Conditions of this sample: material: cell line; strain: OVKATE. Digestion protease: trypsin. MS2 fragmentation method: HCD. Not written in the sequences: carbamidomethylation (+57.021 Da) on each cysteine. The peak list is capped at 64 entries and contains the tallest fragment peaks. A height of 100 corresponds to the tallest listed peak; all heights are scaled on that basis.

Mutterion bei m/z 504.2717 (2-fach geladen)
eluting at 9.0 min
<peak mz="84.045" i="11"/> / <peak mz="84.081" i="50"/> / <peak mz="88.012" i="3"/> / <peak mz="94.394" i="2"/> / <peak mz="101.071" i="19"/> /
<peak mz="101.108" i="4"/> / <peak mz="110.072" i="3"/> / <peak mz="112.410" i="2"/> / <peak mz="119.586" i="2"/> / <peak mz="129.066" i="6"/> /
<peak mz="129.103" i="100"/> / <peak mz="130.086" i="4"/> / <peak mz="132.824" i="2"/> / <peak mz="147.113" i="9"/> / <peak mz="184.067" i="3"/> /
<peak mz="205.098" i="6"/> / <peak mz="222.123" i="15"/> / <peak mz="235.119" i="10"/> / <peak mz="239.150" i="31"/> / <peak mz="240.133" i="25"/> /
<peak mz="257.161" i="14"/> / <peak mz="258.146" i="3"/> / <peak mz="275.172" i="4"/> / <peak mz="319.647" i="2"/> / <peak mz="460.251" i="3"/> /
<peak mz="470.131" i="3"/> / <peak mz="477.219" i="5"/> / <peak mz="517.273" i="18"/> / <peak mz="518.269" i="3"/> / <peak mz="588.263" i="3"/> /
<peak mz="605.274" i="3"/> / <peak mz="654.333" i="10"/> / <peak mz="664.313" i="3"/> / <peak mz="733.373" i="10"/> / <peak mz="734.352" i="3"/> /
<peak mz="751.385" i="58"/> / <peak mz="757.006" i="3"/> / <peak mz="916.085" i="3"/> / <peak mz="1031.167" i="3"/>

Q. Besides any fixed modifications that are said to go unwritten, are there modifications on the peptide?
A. None to report.

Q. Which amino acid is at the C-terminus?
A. It is lysine (K).

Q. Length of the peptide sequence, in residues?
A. 9 residues long.

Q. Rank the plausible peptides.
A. KQPHGGQQK
Estimated confidence: very high

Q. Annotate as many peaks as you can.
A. 84.045 Imm-Q-NH3; 84.081 Imm-K-NH3; 101.071 Imm-Q; 101.108 a1; 110.072 Imm-H; 129.103 y1-H2O; 130.086 y1-NH3; 147.113 y1; 235.119 PH internal; 239.150 b2-H2O; 240.133 b2-NH3; 257.161 b2; 258.146 y2-NH3; 275.172 y2; 460.251 y4; 477.219 PHGGQ internal; 517.273 y5; 654.333 y6; 733.373 b7; 734.352 y7-NH3; 751.385 y7

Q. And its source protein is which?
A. Interleukin enhancer-binding factor 3 (ILF3, Q12906), residues 734 to 742.